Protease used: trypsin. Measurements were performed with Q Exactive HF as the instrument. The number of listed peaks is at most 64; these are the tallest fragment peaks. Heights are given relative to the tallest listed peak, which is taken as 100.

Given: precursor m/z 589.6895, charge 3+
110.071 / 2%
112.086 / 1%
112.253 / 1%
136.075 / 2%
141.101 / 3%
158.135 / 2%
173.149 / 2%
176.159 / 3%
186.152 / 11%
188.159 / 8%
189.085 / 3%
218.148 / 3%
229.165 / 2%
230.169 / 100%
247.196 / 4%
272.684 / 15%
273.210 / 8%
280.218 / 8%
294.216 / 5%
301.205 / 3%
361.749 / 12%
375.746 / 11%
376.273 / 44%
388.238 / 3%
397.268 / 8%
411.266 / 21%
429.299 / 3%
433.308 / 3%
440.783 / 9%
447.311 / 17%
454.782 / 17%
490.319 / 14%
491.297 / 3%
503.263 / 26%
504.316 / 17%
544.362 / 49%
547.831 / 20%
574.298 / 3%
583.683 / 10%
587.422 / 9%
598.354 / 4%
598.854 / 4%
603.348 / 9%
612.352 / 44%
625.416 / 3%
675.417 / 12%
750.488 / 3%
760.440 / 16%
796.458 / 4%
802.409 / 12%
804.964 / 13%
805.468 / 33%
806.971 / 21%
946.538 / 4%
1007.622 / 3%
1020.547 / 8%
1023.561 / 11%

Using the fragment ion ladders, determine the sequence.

The precursor's neutral mass is 1766.047 Da, given m/z 589.6895 and charge 3+.

The y series is read from the C-terminus and starts from water plus a proton (19.018):
y1 376.273: +357.255 = K(+229.16)
y2 447.311: +71.038 = A
y3 544.362: +97.051 = P
y5 760.440: +216.078 = possibly D + T, or E + S (order not shown)
y ion 946.538: +186.098 = possibly W, or S + V (order not shown)
What remains between the final y ion and the whole peptide (MH+)? 820.52 = a gap (residues unknown)

b ions, from the N-terminus, starting at a proton (1.007):
b1 587.422: +586.415 = K(+229.16) with the terminal +229.16
b2 750.488: +163.066 = Y
b ion 1007.622: +257.134 = possibly A + W, or R + T (order not shown)

Given the precursor mass, the b ion at 750.488 and the y ion at 946.538 break bonds that are 71.04 apart: A

What the steps support is (tmt)-K(tmt)YA<186.098><216.078>PAK(tmt); they leave the rest open.

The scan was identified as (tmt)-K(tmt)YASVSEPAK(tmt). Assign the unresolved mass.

186.098: SV, 186.100 by calculation
216.078: SE, 216.075 by calculation
Whole peptide: calculated 1766.055 Da, measured 1766.047.

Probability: 99%
Labelled peaks: y1 at 376.27 | y2 at 447.31 | y3 at 544.36 | y3^2+ at 272.68 | y5 at 760.44 | y7 at 946.54 | b1 at 587.42 | b1^2+ at 294.22 | b2 at 750.49 | b2^2+ at 375.75 | b3^2+ at 411.27 | b4^2+ at 454.78 | b5 at 1007.62 | b5^2+ at 504.32 | b6^2+ at 547.83 | b7^2+ at 612.35 | y2-H2O at 429.30 | b7-H2O^2+ at 603.35 | precursor-H2O^3+ at 583.68 | imm(Y) at 136.08 | tag ion at 230.17